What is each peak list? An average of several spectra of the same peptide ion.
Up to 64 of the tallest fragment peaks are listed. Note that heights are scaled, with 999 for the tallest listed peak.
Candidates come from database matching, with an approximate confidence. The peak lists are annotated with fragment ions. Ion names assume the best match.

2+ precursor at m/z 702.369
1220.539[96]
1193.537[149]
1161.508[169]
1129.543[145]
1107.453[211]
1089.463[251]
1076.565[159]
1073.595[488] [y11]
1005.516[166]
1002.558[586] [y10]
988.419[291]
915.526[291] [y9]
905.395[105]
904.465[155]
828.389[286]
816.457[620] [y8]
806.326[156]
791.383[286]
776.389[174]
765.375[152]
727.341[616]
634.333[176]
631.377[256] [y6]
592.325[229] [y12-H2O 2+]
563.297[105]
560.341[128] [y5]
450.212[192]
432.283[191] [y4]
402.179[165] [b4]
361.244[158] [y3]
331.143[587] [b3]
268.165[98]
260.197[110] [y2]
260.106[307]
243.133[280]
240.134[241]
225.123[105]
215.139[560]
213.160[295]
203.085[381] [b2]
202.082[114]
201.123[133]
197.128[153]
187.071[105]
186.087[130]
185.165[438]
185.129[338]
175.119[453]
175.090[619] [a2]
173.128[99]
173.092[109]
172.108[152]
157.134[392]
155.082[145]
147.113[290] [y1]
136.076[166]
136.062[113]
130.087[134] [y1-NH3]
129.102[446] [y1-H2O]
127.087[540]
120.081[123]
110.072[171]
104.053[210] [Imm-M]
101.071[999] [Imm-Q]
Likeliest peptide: AMQASVNAAQATLK - firm
Modifications: none; Formula: C58H102N18O20S; Intensity explained: 41%

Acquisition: Origin (species): Escherichia coli. Peptide fragmentation: HCD.